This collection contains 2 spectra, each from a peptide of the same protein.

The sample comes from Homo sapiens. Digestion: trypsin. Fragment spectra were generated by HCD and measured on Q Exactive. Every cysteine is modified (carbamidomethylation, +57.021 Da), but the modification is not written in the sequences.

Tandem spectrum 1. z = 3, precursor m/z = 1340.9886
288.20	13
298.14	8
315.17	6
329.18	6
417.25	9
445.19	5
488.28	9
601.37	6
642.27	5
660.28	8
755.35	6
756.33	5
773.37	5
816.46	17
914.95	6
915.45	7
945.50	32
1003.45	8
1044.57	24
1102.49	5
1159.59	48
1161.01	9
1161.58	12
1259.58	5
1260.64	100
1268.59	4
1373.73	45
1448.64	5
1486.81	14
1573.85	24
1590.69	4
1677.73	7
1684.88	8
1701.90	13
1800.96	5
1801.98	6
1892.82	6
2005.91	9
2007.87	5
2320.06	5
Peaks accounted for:
  288.20 y2
  298.14 b3-H2O
  315.17 int. SQV
  329.18 int. NTL
  417.25 y3
  445.19 b4
  488.28 y4
  601.37 y5
  642.27 b6-H2O
  660.28 b6
  755.35 b7-H2O
  756.33 b7-NH3
  773.37 b7
  816.46 y7
  945.50 y8
  1003.45 b9
  1044.57 y9
  1102.49 b20-NH3++
  1159.59 y10
  1260.64 y11
  1373.73 y12
  1486.81 y13
  1573.85 y14
  1590.69 b14
  1677.73 b15
  1684.88 y15-NH3
  1701.90 y15
  1800.96 y16
  1801.98 y16 isotope
  1892.82 b17
  2005.91 b18
  2320.06 b21
Putative IDs: {"DSLENTLTESEAHYSSQLSQVQSLITN(deam)VESQLAEIR": "very strong"}

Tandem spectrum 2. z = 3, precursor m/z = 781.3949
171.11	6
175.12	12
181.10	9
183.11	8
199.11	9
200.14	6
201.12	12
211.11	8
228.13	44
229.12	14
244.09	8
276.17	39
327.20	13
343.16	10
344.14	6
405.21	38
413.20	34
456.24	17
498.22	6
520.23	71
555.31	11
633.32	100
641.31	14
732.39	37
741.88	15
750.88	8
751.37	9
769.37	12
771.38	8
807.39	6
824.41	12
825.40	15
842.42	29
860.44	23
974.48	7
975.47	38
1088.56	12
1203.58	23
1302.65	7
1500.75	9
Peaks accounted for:
  171.11 int. PT-CO
  175.12 y1
  181.10 int. PT-H2O
  183.11 int. TV-H2O
  199.11 int. PT
  200.14 a2
  201.12 int. TV
  211.11 b2-NH3
  228.13 b2
  229.12 int. VE
  244.09 int. N(deam)Q
  276.17 y2
  327.20 b3
  343.16 int. NVE
  344.14 int. EVD
  405.21 y3
  413.20 int. PTVD
  456.24 b4
  520.23 y4
  555.31 b5
  633.32 y5
  641.31 int. PTVDLN(deam)
  732.39 y6
  741.88 y13-H2O++
  750.88 y13++
  771.38 b7
  824.41 b8-H2O
  825.40 b8-NH3
  842.42 b8
  860.44 y7
  975.47 y8
  1088.56 y9
  1203.58 y10
  1302.65 y11
  1500.75 y13
Putative IDs: {"LNVEVDTAPTVDLN(deam)QVLN(deam)ETR": "very strong"}

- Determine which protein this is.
  Keratin, type I cuticular Ha4 (KRT34, O76011).

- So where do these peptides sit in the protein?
  LNVEVDTAPTVDLNQVLNETR (209-229), DSLENTLTESEAHYSSQLSQVQSLITNVESQLAEIR (294-329).

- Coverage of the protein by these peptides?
  The coverage comes to 57 of 394 residues, or 14%.